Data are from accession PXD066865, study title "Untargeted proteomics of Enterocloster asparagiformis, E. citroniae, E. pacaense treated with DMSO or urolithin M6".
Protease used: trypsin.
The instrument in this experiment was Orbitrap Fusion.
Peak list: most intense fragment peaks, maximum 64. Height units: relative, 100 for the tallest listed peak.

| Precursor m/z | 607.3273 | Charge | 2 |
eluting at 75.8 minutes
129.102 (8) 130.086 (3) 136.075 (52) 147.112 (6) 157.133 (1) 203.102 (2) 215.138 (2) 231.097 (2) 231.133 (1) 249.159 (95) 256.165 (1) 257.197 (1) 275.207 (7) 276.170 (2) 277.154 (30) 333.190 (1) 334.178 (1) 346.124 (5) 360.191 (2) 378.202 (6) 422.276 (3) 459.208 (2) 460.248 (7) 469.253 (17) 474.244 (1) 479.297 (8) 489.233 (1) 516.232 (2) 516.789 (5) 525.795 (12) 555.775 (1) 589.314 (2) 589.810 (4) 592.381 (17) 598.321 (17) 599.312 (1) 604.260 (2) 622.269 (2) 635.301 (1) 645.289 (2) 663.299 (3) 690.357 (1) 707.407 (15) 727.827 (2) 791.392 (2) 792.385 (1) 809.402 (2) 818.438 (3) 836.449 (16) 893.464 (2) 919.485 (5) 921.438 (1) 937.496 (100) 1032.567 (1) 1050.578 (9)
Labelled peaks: 147.112 [y1] | 275.207 [y2] | 422.276 [y3] | 479.297 [y4] | 592.381 [y5] | 707.407 [y6] | 836.449 [y7] | 937.496 [y8] | 469.253 [y8^2+] | 1050.578 [y9] | 525.795 [y9^2+] | 277.154 [b2] | 378.202 [b3] | 622.269 [b5] | 129.102 [y1-H2O] | 130.086 [y1-NH3] | 257.197 [y2-H2O] | 818.438 [y7-H2O] | 919.485 [y8-H2O] | 460.248 [y8-H2O^2+] | 1032.567 [y9-H2O] | 516.789 [y9-H2O^2+] | 360.191 [b3-H2O] | 489.233 [b4-H2O] | 604.260 [b5-H2O] | 921.438 [b8-H2O] | 249.159 [a2] | 598.321 [parent-H2O^2+] | 203.102 [int. TE-CO] | 215.138 [int. LT] | 231.097 [int. TE] | 276.170 [int. FK] | 333.190 [int. GFK] | 346.124 [int. TED] | 459.208 [int. LTED] | 136.075 [imm(Y)]
Candidate: YLTEDLGFKK
Probability correct: 0.99
Calculated monoisotopic mass: 1212.6390 Da; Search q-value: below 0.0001; Neutral mass: 1212.640 Da; Residues the ladder does not order: none